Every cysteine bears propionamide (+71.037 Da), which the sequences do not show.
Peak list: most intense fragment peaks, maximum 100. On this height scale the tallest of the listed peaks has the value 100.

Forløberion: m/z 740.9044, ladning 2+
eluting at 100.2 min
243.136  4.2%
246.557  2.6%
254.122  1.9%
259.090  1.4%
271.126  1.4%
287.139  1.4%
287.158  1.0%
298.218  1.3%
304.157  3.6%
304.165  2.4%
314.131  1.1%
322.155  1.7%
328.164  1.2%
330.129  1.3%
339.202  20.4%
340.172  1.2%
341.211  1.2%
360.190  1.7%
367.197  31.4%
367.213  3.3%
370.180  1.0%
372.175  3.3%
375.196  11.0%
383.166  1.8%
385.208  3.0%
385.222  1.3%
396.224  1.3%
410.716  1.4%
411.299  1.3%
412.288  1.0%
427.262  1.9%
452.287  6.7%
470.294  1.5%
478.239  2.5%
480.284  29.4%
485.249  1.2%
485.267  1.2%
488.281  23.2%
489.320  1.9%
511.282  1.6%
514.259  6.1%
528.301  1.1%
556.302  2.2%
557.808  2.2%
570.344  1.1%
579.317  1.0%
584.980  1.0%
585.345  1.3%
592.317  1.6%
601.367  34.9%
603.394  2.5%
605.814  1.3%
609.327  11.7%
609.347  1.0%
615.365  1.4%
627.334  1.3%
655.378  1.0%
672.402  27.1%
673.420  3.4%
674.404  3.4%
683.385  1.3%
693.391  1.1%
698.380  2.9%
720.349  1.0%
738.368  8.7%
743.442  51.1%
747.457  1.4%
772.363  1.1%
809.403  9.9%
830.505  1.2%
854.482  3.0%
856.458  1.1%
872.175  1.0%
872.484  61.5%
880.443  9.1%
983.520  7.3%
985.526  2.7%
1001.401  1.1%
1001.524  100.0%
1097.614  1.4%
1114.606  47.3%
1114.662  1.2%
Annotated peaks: internal LE at 243.136; internal EE at 259.090; y2-NH3 at 287.139; y2 at 304.165; internal EEA at 330.129; a4 at 339.202; b4 at 367.197; internal LEE at 372.175; y3 at 375.196; internal EAAL at 385.208; a5 at 452.287; b5 at 480.284; y4 at 488.281; y10++ at 557.808; y5 at 601.367; b6 at 609.327; y6-NH3 at 655.378; y6 at 672.402; b7-H2O at 720.349; b7 at 738.368; y7 at 743.442; b8 at 809.403; y8-H2O at 854.482; y8 at 872.484; b9 at 880.443; y9-H2O at 983.520; y9 at 1001.524; y10 at 1114.606
Assignment: (pyro)-QAALLEEAALLAER [99%]
Measured neutral mass: 1479.794 Da

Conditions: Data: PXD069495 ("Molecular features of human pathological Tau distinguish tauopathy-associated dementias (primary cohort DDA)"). Source species: Homo sapiens. Experimental condition: material: cerebral cortex; clinical group: chronic traumatic encephalopathy; extract: sarkosyl-insoluble fraction. Digestion was done with trypsin. The measurements were made on timsTOF Pro.